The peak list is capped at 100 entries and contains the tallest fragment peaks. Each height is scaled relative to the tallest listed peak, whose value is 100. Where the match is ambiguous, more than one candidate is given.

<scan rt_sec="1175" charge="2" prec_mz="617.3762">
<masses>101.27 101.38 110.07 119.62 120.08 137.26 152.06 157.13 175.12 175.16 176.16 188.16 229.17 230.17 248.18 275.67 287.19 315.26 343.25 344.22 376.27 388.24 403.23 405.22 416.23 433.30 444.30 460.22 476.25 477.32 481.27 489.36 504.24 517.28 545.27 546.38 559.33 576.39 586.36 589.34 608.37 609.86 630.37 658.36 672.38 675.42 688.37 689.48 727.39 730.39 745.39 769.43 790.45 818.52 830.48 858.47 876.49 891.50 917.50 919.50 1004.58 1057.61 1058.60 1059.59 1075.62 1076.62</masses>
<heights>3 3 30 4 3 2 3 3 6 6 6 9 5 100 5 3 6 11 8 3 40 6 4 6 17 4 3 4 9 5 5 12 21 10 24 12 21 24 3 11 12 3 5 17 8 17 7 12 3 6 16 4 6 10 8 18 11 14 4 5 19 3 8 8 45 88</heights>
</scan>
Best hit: [+229.1629]-LTDEGLK[+229.1629]
How sure: 0.90
Chemical formula: C49[13C]8H98N10[15N]2O17; Monoisotopic mass: 1232.7382 Da; Cleavages seen: 6 of 6; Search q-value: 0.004; Observed mass: 1232.738 Da; Residues whose order the peaks leave open: none
Assigned peaks:
cleaved tag 230.17
y1 376.27
b3 559.33
b6 858.47
y4 675.42
b5 745.39
y6 891.50
parent-18^2 608.37
y3 546.38
y2 489.36
a1 315.26
b1 343.25
a6 830.48
b4 688.37
y5 790.45
b5-18 727.39
b2 444.30

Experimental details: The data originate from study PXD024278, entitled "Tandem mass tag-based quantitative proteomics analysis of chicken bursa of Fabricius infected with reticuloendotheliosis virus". The biological source of the sample is Gallus gallus. The study examines how reticuloendotheliosis virus infection changes the proteome of the chicken bursa of Fabricius over time. Uninfected control chickens were compared with chickens 7, 14, 21 and 28 days after intraperitoneal infection, three chickens per group, using TMT labelling with all groups pooled in each multiplexed set. Experimental condition: strain: specific-pathogen-free chicken; material: bursa of Fabricius; fraction: 8. The proteins underwent trypsin digestion. Data were collected with HCD fragmentation on Q Exactive Plus.